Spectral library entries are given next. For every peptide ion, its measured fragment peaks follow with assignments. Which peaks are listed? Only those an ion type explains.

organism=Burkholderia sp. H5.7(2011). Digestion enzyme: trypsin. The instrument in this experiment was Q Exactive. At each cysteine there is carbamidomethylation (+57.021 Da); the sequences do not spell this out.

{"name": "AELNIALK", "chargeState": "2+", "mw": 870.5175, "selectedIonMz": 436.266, "mass_to_charge": [84.045, 84.081, 86.097, 87.055, 102.055, 129.102, 130.086, 147.113, 157.133, 173.092, 185.128, 200.140, 201.087, 228.134, 260.196, 298.211, 299.170, 331.233, 341.217, 412.254, 444.316, 541.332, 558.360, 671.443, 782.471, 800.484], "intensity": [9, 21, 100, 3, 29, 23, 9, 25, 3, 85, 6, 3, 52, 21, 17, 3, 12, 26, 14, 19, 12, 3, 29, 59, 6, 4], "ann": ["imm E-H2O", "imm K-NH3", "imm L/I", "imm N", "imm E", "y1-H2O", "y1-NH3", "y1", "int. IA-CO", "a2", "int. IA", "int. LN-CO", "b2", "int. LN", "y2", "int. IAL", "int. NIA", "y3", "int. LNI", "int. LNIA", "y4", "y5-NH3", "y5", "y6", "y7-H2O", "y7"]}
Confidence in the match: firm, 99%